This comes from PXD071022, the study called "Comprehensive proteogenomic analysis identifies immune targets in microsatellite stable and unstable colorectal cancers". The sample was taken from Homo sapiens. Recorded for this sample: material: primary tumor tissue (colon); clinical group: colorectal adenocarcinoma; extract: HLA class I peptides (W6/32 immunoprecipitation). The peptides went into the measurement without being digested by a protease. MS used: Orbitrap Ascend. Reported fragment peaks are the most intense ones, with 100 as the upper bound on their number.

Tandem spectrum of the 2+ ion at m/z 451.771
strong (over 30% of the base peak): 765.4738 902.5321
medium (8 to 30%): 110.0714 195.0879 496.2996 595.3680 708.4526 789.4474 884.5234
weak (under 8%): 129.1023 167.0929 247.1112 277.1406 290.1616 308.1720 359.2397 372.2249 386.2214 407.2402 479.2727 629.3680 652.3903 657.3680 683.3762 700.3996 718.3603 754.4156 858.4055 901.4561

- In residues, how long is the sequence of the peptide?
  Length: 8 residues.

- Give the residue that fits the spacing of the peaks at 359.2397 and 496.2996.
  Peak-to-peak difference 137.0599; matches histidine (H), residue mass 137.0589.

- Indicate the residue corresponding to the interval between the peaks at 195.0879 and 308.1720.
  The difference is 113.0841, which corresponds to leucine or isoleucine (L/I), residue mass 113.0841.

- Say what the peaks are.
  110.07 -> imm(H) | 167.09 -> a2+ | 195.09 -> b2+ | 290.16 -> b3-H2O+ | 308.17 -> b3+ | 359.24 -> y3+ | 386.22 -> b7++ | 407.24 -> b4+ | 479.27 -> y4-NH3+ | 496.30 -> y4+ | 595.37 -> y5+ | 683.38 -> b6-NH3+ | 700.40 -> b6+ | 708.45 -> y6+ | 754.42 -> b7-NH3+ | 765.47 -> y7+ | 902.53 -> prec+

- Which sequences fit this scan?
  HGIVHRAL - very strong, 99%

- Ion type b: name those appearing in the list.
  b2, b3, b4, b6 and b7.

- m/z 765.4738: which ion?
  You are looking at y7+ at m/z 765.4738, which corresponds to the last 7 residues (GIVHRAL), charge 1+.

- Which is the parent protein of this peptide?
  TBC domain-containing protein kinase-like protein (TBCK, Q8TEA7), residues 110 to 117.

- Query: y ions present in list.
  y3, y4, y5, y6 and y7.